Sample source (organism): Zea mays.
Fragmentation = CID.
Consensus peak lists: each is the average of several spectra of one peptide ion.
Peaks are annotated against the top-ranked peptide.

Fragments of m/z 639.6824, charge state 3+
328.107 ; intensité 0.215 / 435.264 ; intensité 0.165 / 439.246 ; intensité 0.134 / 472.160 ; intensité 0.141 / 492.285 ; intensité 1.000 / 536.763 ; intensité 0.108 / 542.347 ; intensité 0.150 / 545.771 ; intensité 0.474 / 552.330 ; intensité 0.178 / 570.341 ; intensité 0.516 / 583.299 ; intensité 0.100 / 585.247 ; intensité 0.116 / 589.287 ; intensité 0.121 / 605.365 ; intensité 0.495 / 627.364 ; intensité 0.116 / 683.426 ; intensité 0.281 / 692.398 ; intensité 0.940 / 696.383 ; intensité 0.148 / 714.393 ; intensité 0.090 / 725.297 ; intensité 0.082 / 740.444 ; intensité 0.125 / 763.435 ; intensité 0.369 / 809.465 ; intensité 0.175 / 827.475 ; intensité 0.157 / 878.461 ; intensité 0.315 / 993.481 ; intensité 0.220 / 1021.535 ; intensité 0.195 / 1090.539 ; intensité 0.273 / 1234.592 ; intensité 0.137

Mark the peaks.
{"int. PDD": 328.11, "y3": 435.26, "b4-H2O": 439.25, "y4": 492.29, "y10-H2O^2": 536.76, "a5": 542.35, "y10^2": 545.77, "b5-H2O": 552.33, "b5": 570.34, "y11^2": 589.29, "y5": 605.37, "b6": 683.43, "y6": 692.40, "b7": 740.44, "y7": 763.44, "b8-H2O": 809.47, "b8": 827.48, "y8": 878.46, "y9": 993.48, "b10-H2O": 1021.54, "y10": 1090.54, "y12": 1234.59}

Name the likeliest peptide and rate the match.
- LITELIGSPDDASLGFLR, confident

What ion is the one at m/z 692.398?
m/z 692.398 represents y6, namely the last 6 residues (SLGFLR), charge 1+.

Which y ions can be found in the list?
y3, y4, y5, y6, y7, y8, y9, y10, y11 and y12.

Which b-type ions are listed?
b5, b6, b7 and b8.

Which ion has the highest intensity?
The peak at m/z 492.285 is the ion y4, which here means the last 4 residues (GFLR), charge 1+.